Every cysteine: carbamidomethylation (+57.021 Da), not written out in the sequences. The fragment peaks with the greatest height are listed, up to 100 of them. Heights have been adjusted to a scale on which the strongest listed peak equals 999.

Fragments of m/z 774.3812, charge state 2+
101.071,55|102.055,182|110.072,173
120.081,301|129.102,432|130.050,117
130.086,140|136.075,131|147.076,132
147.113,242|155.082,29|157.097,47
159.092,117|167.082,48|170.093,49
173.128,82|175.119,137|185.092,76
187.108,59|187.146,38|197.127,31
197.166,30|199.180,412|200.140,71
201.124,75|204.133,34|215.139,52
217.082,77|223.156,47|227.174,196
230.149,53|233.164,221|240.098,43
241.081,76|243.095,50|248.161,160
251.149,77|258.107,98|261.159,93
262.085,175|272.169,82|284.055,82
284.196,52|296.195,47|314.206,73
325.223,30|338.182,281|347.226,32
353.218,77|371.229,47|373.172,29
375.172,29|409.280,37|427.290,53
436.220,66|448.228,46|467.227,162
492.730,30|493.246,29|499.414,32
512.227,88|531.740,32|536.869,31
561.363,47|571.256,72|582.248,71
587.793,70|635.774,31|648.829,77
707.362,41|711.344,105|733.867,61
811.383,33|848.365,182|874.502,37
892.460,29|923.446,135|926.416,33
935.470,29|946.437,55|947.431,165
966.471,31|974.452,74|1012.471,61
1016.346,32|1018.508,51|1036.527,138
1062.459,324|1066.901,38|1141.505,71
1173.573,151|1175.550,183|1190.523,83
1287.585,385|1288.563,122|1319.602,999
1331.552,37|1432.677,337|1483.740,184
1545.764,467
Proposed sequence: NM(+15.99)LHITDTGIGMTK
Match confidence: 90%
Modified residues: oxidation on M2 | Chemical formula: C64H110N18O22S2 | Calculated mass: 1546.7483 Da | Mass error: -0.3 ppm | Share of listed intensity explained: 19% | Bond coverage: 8 of 13 | Source protein: Endoplasmin (hsp90b1, Q7T3L3) | Residues: 143-156 | Observed mass: 1546.748 Da
Peaks accounted for: y1-H2O at 129.102, y1 at 147.113, b2 at 262.085, Imm-H at 110.072, y2 at 248.161, y11 at 1173.573, y1-NH3 at 130.086, y10 at 1036.527, y9 at 923.446, b4 at 512.227, y4 at 436.220, y2-H2O at 230.149, y10-H2O at 1018.508, b4-CH4SO at 448.228, y7 at 707.362, b3 at 375.172

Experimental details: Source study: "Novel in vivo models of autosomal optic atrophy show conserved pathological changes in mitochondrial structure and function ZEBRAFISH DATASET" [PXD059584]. The sample was prepared from Danio rerio. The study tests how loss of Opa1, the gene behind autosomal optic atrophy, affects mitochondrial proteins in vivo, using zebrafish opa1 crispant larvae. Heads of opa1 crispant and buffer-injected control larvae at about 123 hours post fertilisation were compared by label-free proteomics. 25 larval heads lysed in LYSE buffer with beads and sonication; iST kit (PreOmics) digestion; C18 nano-LC (Ultimate 3000 RSLCnano) on Q Exactive, HCD; MaxQuant label-free quantification. Sample details: material: larval heads. For digestion, trypsin was used. The experiment used Q Exactive as its mass spectrometer. Where isotope peaks gave a fragment's charge, it was converted to its singly charged m/z.